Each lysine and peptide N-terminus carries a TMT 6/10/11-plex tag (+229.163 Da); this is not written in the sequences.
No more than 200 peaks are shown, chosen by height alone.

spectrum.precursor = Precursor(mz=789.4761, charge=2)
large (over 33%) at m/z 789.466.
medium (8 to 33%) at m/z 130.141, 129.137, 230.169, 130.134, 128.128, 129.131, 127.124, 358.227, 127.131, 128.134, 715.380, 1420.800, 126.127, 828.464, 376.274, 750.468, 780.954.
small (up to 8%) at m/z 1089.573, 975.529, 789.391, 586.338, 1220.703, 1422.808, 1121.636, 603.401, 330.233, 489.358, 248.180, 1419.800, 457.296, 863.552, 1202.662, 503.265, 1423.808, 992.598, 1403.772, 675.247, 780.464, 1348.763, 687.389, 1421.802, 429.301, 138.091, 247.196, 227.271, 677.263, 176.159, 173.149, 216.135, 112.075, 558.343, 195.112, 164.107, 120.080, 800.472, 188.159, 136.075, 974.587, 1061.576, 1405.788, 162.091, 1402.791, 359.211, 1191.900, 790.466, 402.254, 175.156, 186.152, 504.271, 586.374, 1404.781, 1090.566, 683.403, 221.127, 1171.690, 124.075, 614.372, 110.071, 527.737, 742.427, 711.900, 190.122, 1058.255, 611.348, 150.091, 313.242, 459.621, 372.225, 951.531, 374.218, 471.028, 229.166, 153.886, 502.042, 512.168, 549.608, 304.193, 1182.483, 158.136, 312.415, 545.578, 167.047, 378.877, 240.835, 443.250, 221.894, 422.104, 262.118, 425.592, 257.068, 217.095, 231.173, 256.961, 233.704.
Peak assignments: 376.27 y1+; 489.36 y2+; 603.40 y3+; 750.47 y4+; 863.55 y5+; 992.60 y6+; 1121.64 y7+; 1220.70 y8+; 358.23 b1+; 457.30 b2+; 586.34 b3+; 715.38 b4+; 828.46 b5+; 975.53 b6+; 1089.57 b7+; 1202.66 b8+; 586.37 y3-NH3+; 974.59 y6-H2O+; 330.23 a1+; 429.30 a2+; 558.34 a3+; 687.39 a4+; 800.47 a5+; 1061.58 a7+; 780.46 prec-H2O++; 780.95 prec-NH3++; 789.47 prec++; 262.12 FN internal; 120.08 imm. F; 230.17 cleaved tag; 126.13 tag reporter; 127.12 tag reporter; 127.13 tag reporter; 128.13 tag reporter; 128.13 tag reporter; 129.13 tag reporter; 129.14 tag reporter; 130.13 tag reporter; 130.14 tag reporter; 231.17 cleaved tag isotope
ID: QVEEIFNLK, confident
Modifications: only the fixed ones; Calculated mass: 1576.9230 Da; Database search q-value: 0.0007; Protein: General transcription factor II-I (GTF2I, P78347); Location: 574-582; Species: Homo sapiens

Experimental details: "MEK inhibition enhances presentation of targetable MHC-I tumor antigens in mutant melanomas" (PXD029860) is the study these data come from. Origin (species): Homo sapiens. Recorded for this sample: strain: SK-MEL-28; material: melanoma cells. The proteins were cleaved with trypsin. Fragmentation: HCD; instrument: Orbitrap Exploris 480.